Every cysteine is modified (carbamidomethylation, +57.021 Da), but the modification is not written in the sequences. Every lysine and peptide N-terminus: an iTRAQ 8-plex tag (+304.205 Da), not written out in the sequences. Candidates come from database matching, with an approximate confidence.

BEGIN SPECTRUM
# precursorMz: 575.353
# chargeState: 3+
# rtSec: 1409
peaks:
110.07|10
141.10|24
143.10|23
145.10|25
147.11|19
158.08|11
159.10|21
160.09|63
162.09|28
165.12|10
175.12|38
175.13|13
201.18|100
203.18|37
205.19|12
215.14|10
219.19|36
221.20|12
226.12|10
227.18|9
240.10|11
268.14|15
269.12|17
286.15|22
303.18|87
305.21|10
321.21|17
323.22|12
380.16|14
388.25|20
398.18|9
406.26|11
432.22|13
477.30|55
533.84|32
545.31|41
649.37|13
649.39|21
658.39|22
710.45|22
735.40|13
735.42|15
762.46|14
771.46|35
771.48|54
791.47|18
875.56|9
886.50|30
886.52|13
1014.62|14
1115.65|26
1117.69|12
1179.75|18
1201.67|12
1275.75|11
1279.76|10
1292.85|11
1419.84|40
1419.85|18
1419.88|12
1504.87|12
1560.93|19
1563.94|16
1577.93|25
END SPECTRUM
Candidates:
1) TKDLIIEQR (99%)
Mods: only the fixed ones
Matched intensity: 30%
Backbone bonds with an ion: 8 of 8
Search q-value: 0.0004
From protein: Vigilin (Hdlbp, Q8VDJ3)
Organism: Mus musculus
Order taken from the database: none
Ions assigned: y1 = 175.12; y2 = 303.18; y3 = 432.22; y4 = 545.31; y5 = 658.39; y6 = 771.48; y7 = 886.50; b1 = 406.26; b3++ = 477.30; b4++ = 533.84; b5 = 1179.75; b6 = 1292.85; y2-NH3 = 286.15

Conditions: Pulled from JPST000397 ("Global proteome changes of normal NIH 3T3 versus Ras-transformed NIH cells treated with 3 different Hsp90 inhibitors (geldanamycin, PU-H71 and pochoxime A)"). Species sampled: Mus musculus. Experimental condition: material: cultured fibroblast cells; time: 24 h treatment; medium: DMEM with 10% fetal bovine serum; mixed in run: normal NIH-3T3 and Ras-transformed NIH-3T3 cells treated with vehicle (DMSO), geldanamycin, PU-H71 or pochoxime A. The sample was digested using trypsin. Recorded on TripleTOF 5600.